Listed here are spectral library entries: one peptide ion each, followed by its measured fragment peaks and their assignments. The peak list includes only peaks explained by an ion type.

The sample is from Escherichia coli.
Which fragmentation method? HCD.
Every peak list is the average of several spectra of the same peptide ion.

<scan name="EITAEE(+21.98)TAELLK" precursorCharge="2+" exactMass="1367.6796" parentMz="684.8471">
<mz>102.055 129.102 130.087 145.098 147.113 155.082 173.092 215.139 225.124 243.134 260.197 326.172 825.428 954.474 968.417 978.403 996.413 1025.515 1081.505 1108.546 1109.501 1126.560</mz>
<ab>0.15 0.34 0.36 0.06 0.49 0.05 0.06 1.00 0.07 0.17 0.16 0.10 0.10 0.15 0.23 0.13 0.56 0.21 0.21 0.07 0.14 0.45</ab>
<annotation>"a1" "y1-H2O" "y1-NH3" "TA-CO internal" "y1" "TA-H2O internal" "TA internal" "a2" "b2-H2O" "b2" "y2" "b3-H2O" "y7" "y8" "a9" "b9-H2O" "b9" "y9" "a10" "y10-H2O" "b10" "y10"</annotation>
</scan>
Assignment confidence: 99%

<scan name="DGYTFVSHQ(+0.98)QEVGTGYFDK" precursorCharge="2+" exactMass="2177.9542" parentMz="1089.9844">
<mz>110.071 120.081 129.102 130.087 136.076 147.113 193.097 221.092 221.128 225.099 244.129 249.123 262.140 336.119 409.210 419.156 437.167 482.199 524.209 556.240 566.224 584.235 629.294 730.341 787.361 886.430 889.387 907.398 1015.473 1036.446 1164.506 1293.542 1496.676</mz>
<ab>0.15 0.28 0.21 0.17 1.00 0.28 0.11 0.08 0.10 0.16 0.08 0.10 0.43 0.23 0.31 0.34 0.24 0.06 0.07 0.06 0.15 0.09 0.15 0.07 0.23 0.09 0.06 0.06 0.06 0.07 0.06 0.10 0.06</ab>
<annotation>"imm. H" "imm. F" "y1-H2O" "y1-NH3" "imm. Y" "y1" "GY-CO internal" "GY internal" "TF-CO internal" "SH internal" "y2-H2O" "TF internal" "y2" "b3" "y3" "b4-H2O" "b4" "SHQ(+0.98)Q internal" "HQ(+0.98)QE internal" "a5" "b5-H2O" "b5" "y5" "y6" "y7" "y8" "b8-H2O" "b8" "y9" "b9" "b10" "b11" "y13"</annotation>
</scan>
Assignment confidence: 85%
Not ruled out: DGYTFVSHQQ(+0.98)EVGTGYFDK - 15%

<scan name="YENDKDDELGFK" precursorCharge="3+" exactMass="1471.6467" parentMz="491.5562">
<mz>102.055 120.081 129.102 130.087 136.076 147.113 265.118 293.114 294.181 351.203 464.286 476.241 582.266 590.778 646.293 655.298 823.383</mz>
<ab>0.09 0.21 0.39 0.16 1.00 0.23 0.23 0.07 0.05 0.11 0.08 0.05 0.06 0.14 0.17 0.10 0.12</ab>
<annotation>"imm. E" "imm. F" "y1-H2O" "y1-NH3" "imm. Y" "y1" "a2" "b2" "y2" "y3" "y4" "y8^2" "y10-NH3^2" "y10^2" "y11-H2O^2" "y11^2" "y7"</annotation>
</scan>
Assignment confidence: 99%

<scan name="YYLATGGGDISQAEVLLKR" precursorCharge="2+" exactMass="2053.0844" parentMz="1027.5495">
<mz>175.119 277.155 299.139 303.215 327.134 348.192 416.299 440.218 511.257 529.383 628.451 828.537 956.593 1043.620 1156.709 1271.741 1328.746 1385.778 1442.795 1543.841 1614.878 1727.961</mz>
<ab>0.19 0.06 0.71 0.10 1.00 0.10 0.12 0.45 0.11 0.13 0.10 0.13 0.12 0.44 0.24 0.09 0.19 0.32 0.83 0.76 0.50 0.15</ab>
<annotation>"y1" "YL internal" "a2" "y2" "b2" "YLA internal" "y3" "b3" "b4" "y4" "y5" "y7" "y8" "y9" "y10" "y11" "y12" "y13" "y14" "y15" "y16" "y17"</annotation>
</scan>
Assignment confidence: 99%